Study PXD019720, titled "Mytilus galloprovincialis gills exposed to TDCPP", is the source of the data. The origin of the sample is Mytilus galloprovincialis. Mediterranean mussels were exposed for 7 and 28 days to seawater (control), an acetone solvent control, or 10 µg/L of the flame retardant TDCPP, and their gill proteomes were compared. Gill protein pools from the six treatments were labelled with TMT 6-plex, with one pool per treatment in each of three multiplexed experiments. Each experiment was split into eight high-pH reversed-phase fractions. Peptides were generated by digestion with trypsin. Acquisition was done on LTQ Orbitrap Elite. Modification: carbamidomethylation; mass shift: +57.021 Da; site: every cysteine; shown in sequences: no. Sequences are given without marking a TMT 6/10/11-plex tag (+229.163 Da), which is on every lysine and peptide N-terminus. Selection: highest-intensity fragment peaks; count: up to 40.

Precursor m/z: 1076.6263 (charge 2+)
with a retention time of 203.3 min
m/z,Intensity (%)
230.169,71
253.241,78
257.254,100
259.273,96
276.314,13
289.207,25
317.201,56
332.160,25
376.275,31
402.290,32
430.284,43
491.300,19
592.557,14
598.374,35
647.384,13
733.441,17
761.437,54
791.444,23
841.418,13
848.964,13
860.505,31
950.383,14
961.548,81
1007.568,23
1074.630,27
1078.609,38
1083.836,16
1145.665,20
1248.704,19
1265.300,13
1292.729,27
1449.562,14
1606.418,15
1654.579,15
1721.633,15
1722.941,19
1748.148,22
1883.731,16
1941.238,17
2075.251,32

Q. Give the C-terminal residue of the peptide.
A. Lysine (K)

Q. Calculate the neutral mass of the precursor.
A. 2151.238 Da, which is the difference m/z − 1.00728 multiplied by 2.

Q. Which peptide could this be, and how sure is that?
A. SLPAYVFAIGIGSGVDK
ID confidence: 0.99

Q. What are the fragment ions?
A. [(961.548, "y8+"), (230.169, "tag ion"), (317.201, "b1+"), (761.437, "b5+"), (430.284, "b2+"), (1078.609, "b8+"), (598.374, "b4+"), (402.290, "a2+"), (376.275, "y1+"), (860.505, "b6+"), (1074.630, "y9+"), (1292.729, "y11+"), (289.207, "a1+"), (332.160, "internal PAY"), (791.444, "y6+"), (1007.568, "b7+"), (1145.665, "y10+"), (491.300, "y2+"), (1248.704, "b10+"), (1722.941, "y15+"), (733.441, "a5+"), (647.384, "y4+")]

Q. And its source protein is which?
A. VWFA domain-containing protein (MGAL_10B030114, A0A8B6DTV0), residues 148 to 164; it is shared, with other genes numbering 1.

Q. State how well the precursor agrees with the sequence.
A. The error is +1.6 ppm, given a calculated m/z of 1076.6245.

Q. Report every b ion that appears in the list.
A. b1, b2, b4, b5, b6, b7, b8 and b10.

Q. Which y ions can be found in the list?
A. y1, y2, y4, y6, y8, y9, y10, y11 and y15.